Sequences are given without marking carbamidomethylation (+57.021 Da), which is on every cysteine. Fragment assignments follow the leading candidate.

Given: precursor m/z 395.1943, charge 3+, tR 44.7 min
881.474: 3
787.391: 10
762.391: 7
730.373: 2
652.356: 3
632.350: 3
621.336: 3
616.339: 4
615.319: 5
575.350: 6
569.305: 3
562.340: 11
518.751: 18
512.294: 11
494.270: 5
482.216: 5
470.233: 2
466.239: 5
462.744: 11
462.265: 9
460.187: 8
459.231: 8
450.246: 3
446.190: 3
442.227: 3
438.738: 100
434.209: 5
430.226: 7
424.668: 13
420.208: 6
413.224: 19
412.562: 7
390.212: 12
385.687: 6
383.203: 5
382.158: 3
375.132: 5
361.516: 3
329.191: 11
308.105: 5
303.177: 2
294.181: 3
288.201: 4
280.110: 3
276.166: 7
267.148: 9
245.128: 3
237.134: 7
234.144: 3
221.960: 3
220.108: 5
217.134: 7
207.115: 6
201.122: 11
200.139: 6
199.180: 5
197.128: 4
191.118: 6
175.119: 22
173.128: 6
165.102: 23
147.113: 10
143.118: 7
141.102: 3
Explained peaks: [(175.119, "y1 +R"), (276.166, "y2 +T"), (632.350, "y5 +AER"), (390.212, "y6²⁺ +F"), (438.738, "y7²⁺ +P"), (518.751, "y8²⁺ +C"), (308.105, "b2 +FC"), (615.319, "y5-NH3"), (762.391, "y6-NH3"), (430.226, "y7-NH3²⁺"), (446.190, "b7-NH3²⁺"), (280.110, "a2")]
Top hit: FCPFAERTR, confident
PTMs: only the fixed ones
Formula: C52H78N16O14S
Bonds covered: 6 of 8

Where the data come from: The analysed material came from Homo sapiens. The sample: strain: NB4; material: cells; medium: RPMI-1640; method: label-free nanoLC-MS/MS, Q Exactive, Top10 HCD. The digesting enzyme was trypsin. The fragments were produced by HCD.